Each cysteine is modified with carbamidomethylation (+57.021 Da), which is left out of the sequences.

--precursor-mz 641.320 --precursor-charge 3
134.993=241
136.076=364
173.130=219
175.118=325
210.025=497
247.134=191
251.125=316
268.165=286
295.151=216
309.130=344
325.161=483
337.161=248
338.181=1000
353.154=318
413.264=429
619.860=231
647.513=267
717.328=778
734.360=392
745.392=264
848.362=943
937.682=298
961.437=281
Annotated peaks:
y1	175.118
y2	338.181
y5	717.328
y6	848.362
y7	961.437
b7	734.360
b3-H2O	268.165
immonium Y	136.076
Match: ITAVSDFVQIMTYDYR
Reliability: 0.90
Intensity explained: 49% | Species: Caenorhabditis elegans | Residues the ladder does not order: I1-F7, V8-Q9, T12-D14

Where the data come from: Taxonomy: Caenorhabditis elegans. Sample conditions: material: whole worms; extract: tryptic digest of worm lysate. Proteolytic enzyme: trypsin. The instrument in this experiment was Q Exactive.